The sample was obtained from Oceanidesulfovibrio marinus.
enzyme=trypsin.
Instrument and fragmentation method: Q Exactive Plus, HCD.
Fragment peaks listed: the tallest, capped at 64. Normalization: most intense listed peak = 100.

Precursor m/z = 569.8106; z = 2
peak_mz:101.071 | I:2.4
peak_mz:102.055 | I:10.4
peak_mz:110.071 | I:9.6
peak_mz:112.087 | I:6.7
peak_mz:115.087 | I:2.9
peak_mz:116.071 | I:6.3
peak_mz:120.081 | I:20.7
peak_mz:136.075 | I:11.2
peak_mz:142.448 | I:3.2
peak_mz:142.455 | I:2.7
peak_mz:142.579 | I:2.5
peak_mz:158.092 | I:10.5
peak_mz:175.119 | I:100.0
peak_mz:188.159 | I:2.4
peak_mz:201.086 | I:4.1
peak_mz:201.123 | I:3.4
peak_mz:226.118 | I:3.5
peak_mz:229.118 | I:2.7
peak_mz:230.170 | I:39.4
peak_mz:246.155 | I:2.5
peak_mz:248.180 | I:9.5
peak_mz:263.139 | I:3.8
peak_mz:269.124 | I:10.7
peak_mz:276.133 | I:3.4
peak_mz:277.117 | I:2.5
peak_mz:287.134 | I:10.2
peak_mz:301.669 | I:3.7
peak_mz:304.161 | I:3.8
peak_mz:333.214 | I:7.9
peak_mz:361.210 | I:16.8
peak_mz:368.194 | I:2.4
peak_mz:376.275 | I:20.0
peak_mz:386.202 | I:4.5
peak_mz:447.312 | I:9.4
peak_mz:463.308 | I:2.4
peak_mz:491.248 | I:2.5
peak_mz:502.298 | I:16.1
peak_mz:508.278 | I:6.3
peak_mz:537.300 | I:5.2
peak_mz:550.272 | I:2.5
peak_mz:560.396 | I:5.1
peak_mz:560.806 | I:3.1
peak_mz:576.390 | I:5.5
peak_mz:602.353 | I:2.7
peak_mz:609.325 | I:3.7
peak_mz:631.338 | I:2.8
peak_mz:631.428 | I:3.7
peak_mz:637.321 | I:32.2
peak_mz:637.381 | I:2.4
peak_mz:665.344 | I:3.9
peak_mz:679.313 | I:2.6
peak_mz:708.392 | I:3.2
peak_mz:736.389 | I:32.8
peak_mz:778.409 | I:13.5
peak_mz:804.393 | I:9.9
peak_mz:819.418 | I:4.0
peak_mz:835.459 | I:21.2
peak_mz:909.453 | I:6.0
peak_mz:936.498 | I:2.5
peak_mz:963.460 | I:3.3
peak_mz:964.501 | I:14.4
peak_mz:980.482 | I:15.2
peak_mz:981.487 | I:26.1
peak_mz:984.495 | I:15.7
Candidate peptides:
- [+229.1629]-MFEVVER (99%)
PTMs: a TMT 6/10/11-plex tag on the N-terminus
Elemental formula: C48[13C]4H84N11[15N]O14S
Calculated mass: 1137.6055 Da
Mass error: +1.0 ppm
Share of listed intensity explained: 62%
Bonds covered: 6 of 6
Assignments: 102.055: immonium E | 112.087: immonium R-NH3 | 120.081: immonium F | 158.092: y1-NH3 | 175.119: y1 | 201.123: EV-CO internal | 229.118: EV internal | 230.170: intact tag | 277.117: FE internal | 287.134: y2-NH3 | 304.161: y2 | 333.214: a1 | 361.210: b1 | 386.202: y3-NH3 | 502.298: y4 | 508.278: b2 | 560.806: parent-H2O++ | 609.325: a3 | 631.338: y5 | 637.321: b3 | 708.392: a4 | 736.389: b4 | 778.409: y6 | 835.459: b5 | 964.501: b6